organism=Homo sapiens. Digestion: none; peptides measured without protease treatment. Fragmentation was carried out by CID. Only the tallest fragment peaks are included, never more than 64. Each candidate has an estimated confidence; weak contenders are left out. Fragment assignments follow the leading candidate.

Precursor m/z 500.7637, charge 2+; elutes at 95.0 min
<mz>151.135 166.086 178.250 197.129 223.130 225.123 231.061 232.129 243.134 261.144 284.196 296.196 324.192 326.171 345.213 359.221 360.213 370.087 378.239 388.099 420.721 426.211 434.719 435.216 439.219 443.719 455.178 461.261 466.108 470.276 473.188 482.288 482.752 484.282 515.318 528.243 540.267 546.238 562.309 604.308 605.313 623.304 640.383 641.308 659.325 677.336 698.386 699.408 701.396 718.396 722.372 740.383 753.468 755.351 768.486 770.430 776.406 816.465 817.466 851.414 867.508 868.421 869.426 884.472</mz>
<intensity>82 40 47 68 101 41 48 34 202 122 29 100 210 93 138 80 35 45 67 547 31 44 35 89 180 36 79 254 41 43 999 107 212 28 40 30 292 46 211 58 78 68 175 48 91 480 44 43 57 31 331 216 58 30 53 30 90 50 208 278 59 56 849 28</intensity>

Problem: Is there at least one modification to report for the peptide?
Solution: Yes. What should be reported: cyclisation to pyroglutamate on the N-terminus.

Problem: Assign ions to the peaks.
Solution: 869.426 = b8, 677.336 = y6, 722.372 = b7-H2O, 540.267 = b5, 851.414 = b8-H2O, 461.261 = y4, 740.383 = b7, 562.309 = y5, 324.192 = b3, 243.134 = y2-H2O, 439.219 = b4, 261.144 = y2, 296.196 = a3, 659.325 = y6-H2O, 776.406 = y7, 197.129 = a2, 623.304 = b6-H2O, 641.308 = b6, 225.123 = b2, 360.213 = y3

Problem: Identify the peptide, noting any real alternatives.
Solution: (-17.03)-QLVDTTVEL, almost certain